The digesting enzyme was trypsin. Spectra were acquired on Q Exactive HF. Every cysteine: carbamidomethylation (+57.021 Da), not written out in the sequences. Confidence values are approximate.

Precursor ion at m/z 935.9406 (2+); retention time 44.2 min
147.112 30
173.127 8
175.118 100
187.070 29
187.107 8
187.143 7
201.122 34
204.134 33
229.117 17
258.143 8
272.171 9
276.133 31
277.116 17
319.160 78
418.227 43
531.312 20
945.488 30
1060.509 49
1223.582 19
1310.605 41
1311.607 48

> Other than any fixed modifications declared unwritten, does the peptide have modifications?
Nope.

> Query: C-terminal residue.
Lysine (K)

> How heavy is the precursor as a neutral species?
1869.867 Da, which is the difference m/z − 1.00728 multiplied by 2.

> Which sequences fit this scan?
FQGEVSYDDEGIIVDGK (very high, 99%)

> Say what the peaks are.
{"y1": 147.11, "int(GE)": 187.07, "y2-NH3": 187.11, "int(EV-CO)": 201.12, "y2": 204.13, "int(EV)": 229.12, "b2": 276.13, "y3": 319.16, "y4": 418.23, "y5": 531.31, "y9": 945.49, "y10": 1060.51, "y11": 1223.58, "y12": 1310.61, "y12 isotope": 1311.61}

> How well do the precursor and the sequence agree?
Using the theoretical m/z of 935.9389, one obtains an error of +1.8 ppm.

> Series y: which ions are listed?
y1, y2, y3, y4, y5, y9, y10, y11 and y12.